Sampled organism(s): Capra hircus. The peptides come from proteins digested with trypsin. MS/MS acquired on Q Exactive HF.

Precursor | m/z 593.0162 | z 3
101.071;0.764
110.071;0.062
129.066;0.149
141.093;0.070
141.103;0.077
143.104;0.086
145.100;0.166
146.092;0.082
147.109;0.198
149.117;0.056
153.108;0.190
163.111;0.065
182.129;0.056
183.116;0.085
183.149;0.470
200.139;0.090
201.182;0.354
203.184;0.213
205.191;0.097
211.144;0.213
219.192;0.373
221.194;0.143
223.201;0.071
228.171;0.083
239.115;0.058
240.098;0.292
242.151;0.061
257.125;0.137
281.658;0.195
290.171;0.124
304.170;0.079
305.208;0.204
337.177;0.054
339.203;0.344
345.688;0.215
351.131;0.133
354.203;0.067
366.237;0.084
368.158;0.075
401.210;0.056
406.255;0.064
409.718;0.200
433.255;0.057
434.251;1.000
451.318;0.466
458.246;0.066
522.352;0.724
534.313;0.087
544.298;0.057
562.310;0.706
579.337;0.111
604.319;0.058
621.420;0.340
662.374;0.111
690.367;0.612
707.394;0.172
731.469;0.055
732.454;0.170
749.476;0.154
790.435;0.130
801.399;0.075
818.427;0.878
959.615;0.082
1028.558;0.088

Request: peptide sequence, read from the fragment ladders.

With m/z 593.0162 and charge 3+, the precursor has a neutral mass of 1776.027 Da.

y fragments, read from the C-terminus, starting with one water and one proton (19.018):
y1 451.318: +432.300 = K(+304.21)
y2 522.352: +71.034 = A
y3 621.420: +99.068 = V
y4 749.476: +128.056 = Q
y6 959.615: +210.139 = possibly L/I + P
Between the last y ion and the whole peptide (MH+): 817.42 = an unread stretch

Beginning at a proton (1.007), read the b ions from the N-terminus:
b1 434.251: +433.244 = E with the terminal +304.21
b2 562.310: +128.059 = Q
b3 690.367: +128.057 = Q
b4 818.427: +128.060 = Q
b6 1028.558: +210.131 = possibly L/I + P

Reading, N- to C-terminus: (itraq8)-EQQQ{210.131}QVAK(itraq8) (unresolved stretches are given as masses).

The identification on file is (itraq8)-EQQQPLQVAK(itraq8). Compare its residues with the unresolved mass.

- PL: calculated 210.137, observed 210.131
Calculated mass 1776.036 Da; observed 1776.027 Da.

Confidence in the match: 99%
Identified fragments: 101.071 (immonium Q) | 183.149 (int. PL-CO) | 211.144 (int. PL) | 257.125 (int. QQ) | 305.208 (cleaved tag) | 339.203 (int. QPL) | 406.255 (a1) | 434.251 (b1) | 451.318 (y1) | 522.352 (y2) | 534.313 (a2) | 544.298 (b2-H2O) | 562.310 (b2) | 621.420 (y3) | 662.374 (a3) | 690.367 (b3) | 731.469 (y4-H2O) | 732.454 (y4-NH3) | 749.476 (y4) | 790.435 (a4) | 801.399 (b4-NH3) | 818.427 (b4) | 959.615 (y6) | 1028.558 (b6)